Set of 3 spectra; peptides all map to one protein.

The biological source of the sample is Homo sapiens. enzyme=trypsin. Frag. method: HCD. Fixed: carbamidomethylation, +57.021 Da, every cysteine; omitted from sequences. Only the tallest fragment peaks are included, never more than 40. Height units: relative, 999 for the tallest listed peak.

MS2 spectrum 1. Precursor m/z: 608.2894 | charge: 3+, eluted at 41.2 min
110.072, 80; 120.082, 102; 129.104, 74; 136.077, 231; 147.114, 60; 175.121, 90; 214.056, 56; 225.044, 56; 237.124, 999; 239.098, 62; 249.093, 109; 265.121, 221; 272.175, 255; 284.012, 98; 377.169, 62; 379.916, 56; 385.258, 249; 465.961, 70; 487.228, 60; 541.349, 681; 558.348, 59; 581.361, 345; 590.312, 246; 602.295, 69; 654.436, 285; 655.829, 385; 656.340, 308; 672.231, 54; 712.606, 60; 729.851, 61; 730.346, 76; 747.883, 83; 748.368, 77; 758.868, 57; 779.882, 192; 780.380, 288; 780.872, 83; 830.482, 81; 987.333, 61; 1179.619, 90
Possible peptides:
  TYTM(ox)MGSEDHLGVIPR	0.90
  TYTMM(ox)GSEDHLGVIPR	0.10
Assigned peaks under the best match: 110.072 (imm. H), 136.077 (imm. Y), 175.121 (y1), 237.124 (a2), 249.093 (int. TM(ox)), 265.121 (b2), 272.175 (y2), 385.258 (y3), 541.349 (y5), 590.312 (y11²⁺), 602.295 (precursor-H2O³⁺), 654.436 (y6), 655.829 (y12²⁺), 747.883 (y14-CH4SO²⁺), 779.882 (y14²⁺), 780.380 (y14²⁺+i), 1179.619 (y11)

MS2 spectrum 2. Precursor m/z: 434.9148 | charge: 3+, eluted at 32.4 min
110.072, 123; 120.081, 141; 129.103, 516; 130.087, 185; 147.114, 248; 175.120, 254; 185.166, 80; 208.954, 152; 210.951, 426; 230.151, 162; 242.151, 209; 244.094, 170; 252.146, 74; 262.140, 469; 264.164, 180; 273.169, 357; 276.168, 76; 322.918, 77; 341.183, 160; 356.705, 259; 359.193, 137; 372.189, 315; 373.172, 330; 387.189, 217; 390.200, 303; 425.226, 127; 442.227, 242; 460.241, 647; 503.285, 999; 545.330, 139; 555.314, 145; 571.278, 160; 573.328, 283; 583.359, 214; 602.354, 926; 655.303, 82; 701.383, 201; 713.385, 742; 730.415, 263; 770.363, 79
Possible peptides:
  TKETIQVLQDK	0.99
Assigned peaks: 129.103 (y1-H2O), 130.087 (y1-NH3), 147.114 (y1), 230.151 (b2), 242.151 (int. IQ), 244.094 (int. QD), 252.146 (y4²⁺), 262.140 (y2), 341.183 (b3-H2O), 356.705 (y6-H2O²⁺), 359.193 (b3), 372.189 (y3-H2O), 373.172 (y3-NH3), 390.200 (y3), 442.227 (b4-H2O), 460.241 (b4), 503.285 (y4), 545.330 (a5), 555.314 (b5-H2O), 573.328 (b5), 602.354 (y5), 701.383 (b6), 713.385 (y6-NH3), 730.415 (y6)

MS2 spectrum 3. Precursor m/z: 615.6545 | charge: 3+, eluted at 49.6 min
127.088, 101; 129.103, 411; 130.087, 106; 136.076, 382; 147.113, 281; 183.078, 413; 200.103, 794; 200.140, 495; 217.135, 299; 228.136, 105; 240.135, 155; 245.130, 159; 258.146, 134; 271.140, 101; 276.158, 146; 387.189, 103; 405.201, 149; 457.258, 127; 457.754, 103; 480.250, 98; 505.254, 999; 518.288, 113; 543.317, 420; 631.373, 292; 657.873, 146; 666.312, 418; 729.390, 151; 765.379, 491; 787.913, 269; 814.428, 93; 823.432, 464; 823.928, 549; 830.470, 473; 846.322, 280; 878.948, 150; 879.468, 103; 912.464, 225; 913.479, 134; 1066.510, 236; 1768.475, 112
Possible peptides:
  AQAMEKDQLAQLLEEK	0.99
Assigned peaks: 129.103 (y1-H2O), 130.087 (y1-NH3), 147.113 (y1), 183.078 (b2-NH3), 200.103 (b2), 258.146 (y2-H2O), 271.140 (b3), 276.158 (y2), 387.189 (y3-H2O), 405.201 (y3), 518.288 (y4), 631.373 (y5), 657.873 (y11²⁺), 787.913 (y13²⁺), 814.428 (y14-H2O²⁺), 823.432 (y14²⁺), 823.928 (y14²⁺+i), 830.470 (y7), 878.948 (y15-NH3²⁺)

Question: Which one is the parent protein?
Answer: Centromere-associated protein E (CENPE, Q02224).